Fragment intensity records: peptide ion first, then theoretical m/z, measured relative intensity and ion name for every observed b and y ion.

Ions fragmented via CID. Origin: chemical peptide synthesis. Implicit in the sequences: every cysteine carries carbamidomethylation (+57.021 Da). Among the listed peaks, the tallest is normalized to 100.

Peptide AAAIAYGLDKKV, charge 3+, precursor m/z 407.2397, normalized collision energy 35
143.081 7 b2
214.119 4 b3
327.203 3 b4
374.276 3 y3
398.240 6 b5
447.258 15 y8 2+
487.769 5 b10 2+
489.303 1 y4
503.800 19 y9 2+
539.319 100 y10 2+
551.816 2 b11 2+
561.303 2 b6
574.837 17 y11 2+

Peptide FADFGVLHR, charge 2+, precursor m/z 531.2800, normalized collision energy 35
175.119 13 y1
219.113 22 b2
262.669 2 y4 2+
291.180 3 y5 2+
312.178 29 y2
334.140 58 b3
364.714 31 y6 2+
422.227 59 y7 2+
425.262 73 y3
444.224 2 b8 2+
457.746 34 y8 2+
481.208 8 b4
524.330 22 y4
538.230 3 b5
581.352 100 y5
637.298 20 b6
728.420 70 y6
750.382 9 b7
843.447 71 y7
887.441 20 b8
914.484 6 y8

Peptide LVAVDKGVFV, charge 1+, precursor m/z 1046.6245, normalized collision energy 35
383.265 5 b4
498.292 9 b5
549.340 18 y5
626.387 17 b6
664.366 12 y6
683.409 27 b7
763.435 9 y7
782.477 100 b8
834.472 20 y8
929.545 90 b9
933.540 2 y9

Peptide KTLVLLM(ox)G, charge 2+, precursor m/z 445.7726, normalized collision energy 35
223.075 32 y2
230.150 7 b2
334.739 3 b6 2+
336.159 38 y3
343.234 6 b3
408.257 100 b7 2+
449.243 22 y4
548.311 9 y5
555.386 45 b5
661.395 3 y6
668.471 51 b6

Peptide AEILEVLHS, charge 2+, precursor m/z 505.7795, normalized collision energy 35
201.087 49 b2
243.109 25 y2
314.171 20 b3
356.193 41 y3
405.740 40 y7 2+
427.255 3 b4
453.258 2 b8 2+
455.261 2 y4
470.261 14 y8 2+
584.304 2 y5
655.366 28 b6
697.388 56 y6
810.472 100 y7

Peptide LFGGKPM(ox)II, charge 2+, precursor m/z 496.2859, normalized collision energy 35
245.186 6 y2
252.152 2 b5 2+
261.160 32 b2
318.181 4 b3
366.210 2 y7 2+
374.197 5 b7 2+
375.203 4 b4
392.221 1 y3
430.739 30 b8 2+
439.744 19 y8 2+
489.274 6 y4
503.298 3 b5
600.350 2 b6
617.369 3 y5
674.391 6 y6
731.412 100 y7
747.386 8 b7
860.470 8 b8
878.480 8 y8

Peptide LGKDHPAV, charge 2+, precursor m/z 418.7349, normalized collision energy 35
171.113 4 b2
189.123 2 y2
286.176 52 y3
299.208 2 b3
324.677 5 b6 2+
333.682 8 y6 2+
360.195 100 b7 2+
362.193 12 y7 2+
414.235 2 b4
538.262 6 y5
551.294 59 b5
648.346 2 b6
666.357 4 y6
719.383 2 b7
723.378 9 y7

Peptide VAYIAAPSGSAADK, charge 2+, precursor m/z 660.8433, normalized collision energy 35
262.140 1 y2
333.177 1 y3
334.176 11 b3
402.198 1 y9 2+
404.214 1 y4
447.260 13 b4
491.246 4 y5
518.297 25 b5
548.267 3 y6
575.791 16 y12 2+
589.334 57 b6
635.299 2 y7
686.387 1 b7
732.352 100 y8
773.419 1 b8
803.389 59 y9
830.441 4 b9
874.427 54 y10
917.473 2 b10
987.511 11 y11
988.510 5 b11
1059.547 2 b12
1150.574 3 y12
1174.574 2 b13

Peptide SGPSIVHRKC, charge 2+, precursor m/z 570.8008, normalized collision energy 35
179.048 2 y1
242.114 2 b3
307.143 6 y2
329.146 3 b4
406.732 13 y6 2+
417.733 3 b8 2+
442.230 7 b5
450.248 3 y7 2+
463.245 21 y3
481.780 100 b9 2+
498.774 68 y8 2+
527.285 11 y9 2+
541.298 6 b6
600.303 44 y4
678.357 13 b7
699.372 71 y5
812.456 13 y6
834.458 13 b8
899.488 6 y7
962.553 5 b9

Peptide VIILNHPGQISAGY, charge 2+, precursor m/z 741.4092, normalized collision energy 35
213.160 3 b2
239.103 14 y2
310.140 11 y3
326.244 16 b3
397.172 27 y4
439.328 8 b4
486.785 2 b9 2+
510.256 16 y5
543.327 9 b10 2+
553.371 8 b5
578.791 16 y11 2+
586.843 12 b11 2+
622.362 38 b12 2+
635.333 63 y12 2+
638.314 3 y6
650.872 73 b13 2+
690.430 24 b6
691.875 7 y13 2+
787.482 1 b7
792.389 26 y8
844.504 3 b8
929.448 24 y9
972.562 30 b9
1043.490 43 y10
1085.647 100 b10
1156.575 39 y11
1172.679 41 b11
1243.716 16 b12
1269.659 20 y12
1300.737 5 b13

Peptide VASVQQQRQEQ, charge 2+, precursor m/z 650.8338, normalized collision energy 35
258.145 16 b3
276.119 5 y2
357.213 8 b4
404.178 5 y3
449.249 2 b8 2+
472.731 9 y7 2+
485.272 12 b5
513.278 14 b9 2+
522.265 8 y8 2+
560.279 47 y4
565.781 30 y9 2+
577.799 100 b10 2+
601.300 20 y10 2+
613.330 13 b6
688.337 29 y5
741.389 13 b7
816.396 35 y6
897.490 15 b8
944.454 55 y7
1025.549 14 b9
1043.523 4 y8
1130.555 5 y9
1154.591 20 b10

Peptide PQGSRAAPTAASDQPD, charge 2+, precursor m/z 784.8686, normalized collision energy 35
231.098 13 y2
359.156 4 y3
469.246 3 b10 2+
474.183 1 y4
504.765 3 b11 2+
526.273 3 b5
561.215 4 y5
597.310 11 b6
600.286 3 y12 2+
605.794 14 b13 2+
632.252 6 y6
643.802 2 y13 2+
668.347 41 b7
669.823 100 b14 2+
672.313 2 y14 2+
703.289 2 y7
718.350 18 b15 2+
736.342 7 y15 2+
765.400 2 b8
866.448 5 b9
901.390 20 y9
937.485 15 b10
972.427 3 y10
1008.522 27 b11
1095.554 6 b12
1199.565 1 y12
1210.581 33 b13
1338.640 57 b14
1343.619 2 y14